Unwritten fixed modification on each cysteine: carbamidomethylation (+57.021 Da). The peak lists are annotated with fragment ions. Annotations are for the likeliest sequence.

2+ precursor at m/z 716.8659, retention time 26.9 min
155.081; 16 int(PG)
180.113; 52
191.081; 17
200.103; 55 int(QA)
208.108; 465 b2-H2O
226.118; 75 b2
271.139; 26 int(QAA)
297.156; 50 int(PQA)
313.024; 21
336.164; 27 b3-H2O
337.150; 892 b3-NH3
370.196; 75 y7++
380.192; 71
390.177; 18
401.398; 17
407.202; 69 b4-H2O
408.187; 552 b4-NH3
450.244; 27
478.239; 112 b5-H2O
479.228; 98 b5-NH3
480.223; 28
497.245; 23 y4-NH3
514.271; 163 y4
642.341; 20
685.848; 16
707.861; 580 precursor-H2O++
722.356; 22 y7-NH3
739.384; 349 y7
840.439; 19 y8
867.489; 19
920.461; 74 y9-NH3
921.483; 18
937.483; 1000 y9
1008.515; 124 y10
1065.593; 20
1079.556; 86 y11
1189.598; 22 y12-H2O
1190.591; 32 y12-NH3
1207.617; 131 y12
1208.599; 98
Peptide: QPQAAPTPGAPQNR (near certain)
Protein match: Splicing factor YJU2 (YJU2, Q9BW85)

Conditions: Source organism: Homo sapiens. Fragmentation type: HCD.